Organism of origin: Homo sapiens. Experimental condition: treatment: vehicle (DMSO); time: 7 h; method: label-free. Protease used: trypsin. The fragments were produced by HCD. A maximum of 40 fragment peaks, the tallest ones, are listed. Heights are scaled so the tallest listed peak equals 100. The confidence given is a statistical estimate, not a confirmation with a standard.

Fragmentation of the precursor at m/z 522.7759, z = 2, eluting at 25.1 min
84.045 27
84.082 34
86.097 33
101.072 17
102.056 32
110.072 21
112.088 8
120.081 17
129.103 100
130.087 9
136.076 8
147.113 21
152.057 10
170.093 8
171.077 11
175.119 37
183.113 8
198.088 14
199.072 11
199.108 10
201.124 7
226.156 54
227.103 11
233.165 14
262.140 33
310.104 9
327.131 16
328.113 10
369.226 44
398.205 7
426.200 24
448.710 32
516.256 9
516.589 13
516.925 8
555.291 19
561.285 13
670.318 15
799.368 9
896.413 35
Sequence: EREALEAAR
Reliability: 45%
Other candidates: (ac)-ATRVEEAAR (confidence 10%)
Neutral mass: 1043.537 Da
Labelled peaks (first sequence):
84.045: Imm-E-H2O
86.097: Imm-L/I
102.056: a1
112.088: Imm-R-NH3
175.119: y1
Probable second peptide in the scan: QSEVPKPEDGEPPR (3+), giving y3 369.226, y5 555.291, y6 670.318, y8 896.413